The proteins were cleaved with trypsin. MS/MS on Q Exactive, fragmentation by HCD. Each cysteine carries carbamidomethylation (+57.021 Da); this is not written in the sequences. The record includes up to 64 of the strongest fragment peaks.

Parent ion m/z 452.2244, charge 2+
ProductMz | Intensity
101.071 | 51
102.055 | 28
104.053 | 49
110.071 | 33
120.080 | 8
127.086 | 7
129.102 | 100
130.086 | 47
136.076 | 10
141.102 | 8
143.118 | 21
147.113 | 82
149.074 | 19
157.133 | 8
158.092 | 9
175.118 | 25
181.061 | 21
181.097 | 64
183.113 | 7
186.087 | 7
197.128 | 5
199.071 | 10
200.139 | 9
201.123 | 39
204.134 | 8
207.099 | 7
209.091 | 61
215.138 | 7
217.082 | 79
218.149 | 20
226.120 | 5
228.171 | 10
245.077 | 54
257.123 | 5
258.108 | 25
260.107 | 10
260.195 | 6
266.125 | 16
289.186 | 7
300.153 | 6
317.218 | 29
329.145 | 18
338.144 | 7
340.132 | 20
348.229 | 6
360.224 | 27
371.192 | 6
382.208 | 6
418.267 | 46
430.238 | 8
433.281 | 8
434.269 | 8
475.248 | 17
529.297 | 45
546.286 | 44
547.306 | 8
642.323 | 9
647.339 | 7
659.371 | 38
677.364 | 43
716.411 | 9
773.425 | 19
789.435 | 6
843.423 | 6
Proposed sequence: DELADAAAK
Confidence in the match: firm, 99%
Runners-up: none
Chemical formula: C37H62N10O16
Monoisotopic mass: 902.4345 Da
Bond coverage: 7 of 8
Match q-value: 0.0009
Measured neutral mass: 902.434 Da
What each peak is: 102.055 -> imm E; 129.102 -> y1-H2O; 130.086 -> y1-NH3; 147.113 -> y1; 200.139 -> y2-H2O; 201.123 -> y2-NH3; 217.082 -> a2; 218.149 -> y2; 245.077 -> b2; 258.108 -> int. ADA; 289.186 -> y3; 300.153 -> int. LAD; 329.145 -> int. ADAA; 360.224 -> y4; 371.192 -> int. LADA; 475.248 -> y5; 546.286 -> y6; 659.371 -> y7